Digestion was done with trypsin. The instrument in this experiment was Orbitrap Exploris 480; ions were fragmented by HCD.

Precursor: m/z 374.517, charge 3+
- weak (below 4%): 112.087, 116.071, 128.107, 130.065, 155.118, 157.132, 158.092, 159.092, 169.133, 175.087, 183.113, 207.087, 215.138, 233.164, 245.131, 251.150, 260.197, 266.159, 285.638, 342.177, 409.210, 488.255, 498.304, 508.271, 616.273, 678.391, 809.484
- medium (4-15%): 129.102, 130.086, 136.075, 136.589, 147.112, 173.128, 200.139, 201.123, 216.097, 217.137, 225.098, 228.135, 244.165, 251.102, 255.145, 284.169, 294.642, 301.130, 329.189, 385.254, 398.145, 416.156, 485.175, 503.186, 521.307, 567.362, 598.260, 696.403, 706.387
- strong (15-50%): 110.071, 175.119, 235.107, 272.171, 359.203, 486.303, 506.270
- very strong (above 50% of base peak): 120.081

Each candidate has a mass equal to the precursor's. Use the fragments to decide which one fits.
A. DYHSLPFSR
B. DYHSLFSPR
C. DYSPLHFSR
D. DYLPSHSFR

Option: B; peptide: DYHSLFSPR. Ion matches (b and y): 6 for A, 9 for B, 1 for C and 1 for D.

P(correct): 99%
Interpreted peaks: y1 (175.12), y2 (272.17), y2(2+) (136.59), y3 (359.20), y4 (506.27), y6 (706.39), b3 (416.16), b4 (503.19), b5 (616.27), y1-NH3 (158.09), y2-NH3 (255.15), y3-NH3 (342.18), y4-H2O (488.26), b3-H2O (398.15), b4-H2O (485.18), b5-H2O (598.26), a2 (251.10), int. SL-CO (173.13), int. SL-H2O (183.11), int. SL (201.12), int. HS-H2O (207.09), int. HS (225.10), int. FS (235.11), int. YH (301.13), immonium H (110.07), immonium R-NH3 (112.09), immonium F (120.08), immonium Y (136.08)